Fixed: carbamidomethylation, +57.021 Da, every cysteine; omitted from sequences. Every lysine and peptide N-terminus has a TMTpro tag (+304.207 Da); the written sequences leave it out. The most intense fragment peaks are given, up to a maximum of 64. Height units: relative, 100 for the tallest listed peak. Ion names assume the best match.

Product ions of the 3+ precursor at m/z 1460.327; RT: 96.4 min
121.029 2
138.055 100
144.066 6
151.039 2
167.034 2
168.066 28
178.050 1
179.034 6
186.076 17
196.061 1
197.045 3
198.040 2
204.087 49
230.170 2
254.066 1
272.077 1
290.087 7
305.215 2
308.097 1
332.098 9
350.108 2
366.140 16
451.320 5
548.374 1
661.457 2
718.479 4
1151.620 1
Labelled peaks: none made
Proposed sequence: unidentified

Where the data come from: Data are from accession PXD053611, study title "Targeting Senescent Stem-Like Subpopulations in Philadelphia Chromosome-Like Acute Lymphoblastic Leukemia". Species sampled: Mus musculus. Experimental condition: run type: fraction series; material: leukemia cells from xenograft; health: CRLF2-rearranged Ph-like B-cell acute lymphoblastic leukemia; treatment: ruxolitinib in vivo; extract: TiO2 phosphopeptide enrichment; mixed channels: ruxolitinib 0, 3, 7, 28, 56 days in two xenograft models; fraction: 14. Enzymatic digestion was performed using trypsin. The measurements used Q Exactive HF as the mass spectrometer and HCD for fragmentation.